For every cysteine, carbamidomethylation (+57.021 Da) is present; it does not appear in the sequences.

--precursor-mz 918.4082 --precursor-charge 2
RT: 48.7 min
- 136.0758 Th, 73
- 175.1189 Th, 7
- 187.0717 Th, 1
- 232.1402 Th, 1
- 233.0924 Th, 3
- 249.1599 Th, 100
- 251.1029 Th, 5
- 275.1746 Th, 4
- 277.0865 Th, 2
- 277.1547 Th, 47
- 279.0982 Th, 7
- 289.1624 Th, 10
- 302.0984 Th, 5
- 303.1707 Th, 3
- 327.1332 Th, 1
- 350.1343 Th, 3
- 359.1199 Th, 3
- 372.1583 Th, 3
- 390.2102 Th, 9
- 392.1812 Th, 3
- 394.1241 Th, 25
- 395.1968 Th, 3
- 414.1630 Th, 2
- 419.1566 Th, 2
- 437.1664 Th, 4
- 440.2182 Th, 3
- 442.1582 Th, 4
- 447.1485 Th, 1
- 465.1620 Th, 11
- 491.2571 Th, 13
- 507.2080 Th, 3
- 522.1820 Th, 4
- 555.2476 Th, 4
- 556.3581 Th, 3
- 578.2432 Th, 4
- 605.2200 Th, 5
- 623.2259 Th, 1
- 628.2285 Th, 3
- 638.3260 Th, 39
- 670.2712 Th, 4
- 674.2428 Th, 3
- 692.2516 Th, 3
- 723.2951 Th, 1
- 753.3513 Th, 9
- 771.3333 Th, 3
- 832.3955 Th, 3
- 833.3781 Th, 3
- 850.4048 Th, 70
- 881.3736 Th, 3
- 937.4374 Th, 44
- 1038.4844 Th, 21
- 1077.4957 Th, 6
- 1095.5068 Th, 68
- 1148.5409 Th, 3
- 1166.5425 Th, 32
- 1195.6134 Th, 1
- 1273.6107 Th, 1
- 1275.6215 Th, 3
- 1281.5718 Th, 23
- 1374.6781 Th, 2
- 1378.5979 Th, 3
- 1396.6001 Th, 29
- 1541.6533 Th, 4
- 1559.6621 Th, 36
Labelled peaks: a2 (249.16); immonium Y (136.08); y8 (850.40); y11 (1095.51); b2 (277.15); y9 (937.44); y6 (638.33); y15 (1559.66); y12 (1166.54); y14 (1396.60); internal YDD (394.12); y13 (1281.57); y10 (1038.48); y5 (491.26); internal YDDA (465.16); y3 (289.16); y4 (390.21); y7 (753.35); y1 (175.12); internal YD (279.10); y11-H2O (1077.50); internal DDA (302.10); internal YD-CO (251.10); b5 (670.27); y15-H2O (1541.65); b4 (555.25); y14-H2O (1378.60); internal IYD (392.18); y8-NH3 (833.38); b3 (440.22); y8-H2O (832.40); internal IYDD (507.21); internal DDAG (359.12); y12-H2O (1148.54); b8-H2O (881.37); y15-H2O(2+) (771.33); b6-H2O (723.30); y2 (232.14); internal DA (187.07)
Sequence: YIYDDAGTSPDFTTGGR, 0.99
PTMs: none
Molecular formula: C80H114N20O30
Theoretical neutral mass: 1834.8010 Da
Precursor mass error: +0.5 ppm
Share of listed intensity explained: 91%
Bond coverage: 15 of 16
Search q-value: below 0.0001
Measured neutral mass: 1834.802 Da
Order taken from the database: Y1-I2

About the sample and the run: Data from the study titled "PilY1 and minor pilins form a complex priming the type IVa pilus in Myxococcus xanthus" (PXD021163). Organism(s): Myxococcus xanthus DK 1622. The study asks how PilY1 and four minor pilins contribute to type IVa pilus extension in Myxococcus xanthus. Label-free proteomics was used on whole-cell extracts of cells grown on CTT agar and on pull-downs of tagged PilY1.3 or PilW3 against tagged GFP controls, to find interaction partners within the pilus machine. Experimental condition: strain: DK1622 derivative. The digestion used trypsin. The instrument in this experiment was Q Exactive.